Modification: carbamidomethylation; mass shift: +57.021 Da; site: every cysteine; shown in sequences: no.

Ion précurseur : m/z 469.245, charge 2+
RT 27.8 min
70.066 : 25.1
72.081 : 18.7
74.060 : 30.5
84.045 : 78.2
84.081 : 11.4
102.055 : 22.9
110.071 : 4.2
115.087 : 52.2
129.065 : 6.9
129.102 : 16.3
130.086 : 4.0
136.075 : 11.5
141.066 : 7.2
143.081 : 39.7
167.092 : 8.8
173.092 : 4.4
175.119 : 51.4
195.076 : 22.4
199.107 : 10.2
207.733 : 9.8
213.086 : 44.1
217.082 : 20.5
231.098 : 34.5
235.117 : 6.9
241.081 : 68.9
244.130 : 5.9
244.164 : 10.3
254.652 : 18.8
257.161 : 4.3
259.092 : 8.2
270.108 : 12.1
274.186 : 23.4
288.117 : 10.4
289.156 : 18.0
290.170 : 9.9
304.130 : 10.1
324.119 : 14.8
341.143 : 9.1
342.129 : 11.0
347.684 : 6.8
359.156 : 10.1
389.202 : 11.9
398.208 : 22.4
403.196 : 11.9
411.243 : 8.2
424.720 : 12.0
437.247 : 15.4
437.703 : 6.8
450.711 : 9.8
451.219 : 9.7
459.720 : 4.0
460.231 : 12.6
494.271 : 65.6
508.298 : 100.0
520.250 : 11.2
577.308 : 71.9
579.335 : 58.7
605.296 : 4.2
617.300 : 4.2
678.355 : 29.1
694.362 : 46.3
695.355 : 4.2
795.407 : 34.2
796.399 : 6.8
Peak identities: 175.119 y1; 274.186 y2; 411.243 y3; 508.298 y4; 254.652 y4++; 579.335 y5; 290.170 y5++; 694.362 y6; 347.684 y6++; 795.407 y7; 398.208 y7++; 143.081 b2; 244.130 b3; 359.156 b4; 257.161 y2-NH3; 389.202 y7-H2O++; 424.720 y8-H2O++; 341.143 b4-H2O; 115.087 a2; 173.092 internal-AT; 217.082 internal-TD; 235.117 internal-PH; 270.108 internal-ATD-H2O; 288.117 internal-ATD; 70.066 P immonium; 72.081 V immonium; 74.060 T immonium; 110.071 H immonium
Plausible peptides:
1. AATDAPHVR (confidence 99%)
Mods: none
Molecular formula: C39H64N14O13
Bonds covered: 7 of 8
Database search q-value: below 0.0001
Source protein: AB hydrolase-1 domain-containing protein (RAM_16570, A0A9R0NW96)
Residues: 76-84
Species: Amycolatopsis mediterranei
Observed mass: 936.475 Da

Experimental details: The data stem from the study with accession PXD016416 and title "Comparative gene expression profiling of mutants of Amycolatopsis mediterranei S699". The sample material stems from Amycolatopsis mediterranei S699. Recorded for this sample: material: cells. The enzyme used for digestion was trypsin. Instrument | Q Exactive.